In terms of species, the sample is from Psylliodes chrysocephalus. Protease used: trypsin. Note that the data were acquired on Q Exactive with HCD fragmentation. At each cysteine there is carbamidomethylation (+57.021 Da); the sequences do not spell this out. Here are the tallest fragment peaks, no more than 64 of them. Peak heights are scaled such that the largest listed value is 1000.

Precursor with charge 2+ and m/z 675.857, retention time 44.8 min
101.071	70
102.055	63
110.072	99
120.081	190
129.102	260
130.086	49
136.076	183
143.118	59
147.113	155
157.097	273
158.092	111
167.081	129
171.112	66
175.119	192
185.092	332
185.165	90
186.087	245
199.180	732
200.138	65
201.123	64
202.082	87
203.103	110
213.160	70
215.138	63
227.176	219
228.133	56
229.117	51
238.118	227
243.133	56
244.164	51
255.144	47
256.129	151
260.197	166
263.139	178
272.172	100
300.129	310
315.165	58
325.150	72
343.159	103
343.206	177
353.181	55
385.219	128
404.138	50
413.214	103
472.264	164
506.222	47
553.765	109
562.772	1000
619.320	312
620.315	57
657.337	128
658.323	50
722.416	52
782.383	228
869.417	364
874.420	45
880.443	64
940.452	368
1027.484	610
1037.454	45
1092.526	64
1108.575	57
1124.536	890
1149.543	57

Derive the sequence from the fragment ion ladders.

Converting the precursor at m/z 675.857 (2+) to neutral mass gives 1349.699 Da.

From a start of water plus a proton (19.018), the y ions read from the C-terminal end:
y1 175.119: +156.101 = R
y2 272.172: +97.053 = P
y3 343.206: +71.034 = A
y5 619.320: +276.114 = tentatively E + F, order unknown
y6 782.383: +163.063 = Y
y7 869.417: +87.034 = S
y8 940.452: +71.035 = A
y9 1027.484: +87.032 = S
y10 1124.536: +97.052 = P
Subtracting the last y ion from MH+: 226.17 = a mass that would fit L/I + L/I

Partial sequence: [gap 226.17]PSASY[gap 276.114]APR.

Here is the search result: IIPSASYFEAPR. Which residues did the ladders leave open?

II accounts for the 226.17 gap (calc. 226.168).
FE accounts for the 276.114 gap (calc. 276.111).
Total: 1349.698 Da calculated, 1349.699 Da from the precursor.

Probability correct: 0.99
Peak assignments: imm(E) at 102.055, imm(F) at 120.081, imm(Y) at 136.076, int. PS-CO at 157.097, y1-NH3 at 158.092, int. PS-H2O at 167.081, y1 at 175.119, int. PS at 185.092, a2 at 199.180, b2 at 227.176, int. PSA-H2O at 238.118, y2-NH3 at 255.144, int. PSA at 256.129, y2 at 272.172, int. PSAS at 343.159, y3 at 343.206, int. PSASY at 506.222, y10-H2O²⁺ at 553.765, y10²⁺ at 562.772, y5 at 619.320, y6 at 782.383, y7 at 869.417, y8 at 940.452, y9 at 1027.484, y10 at 1124.536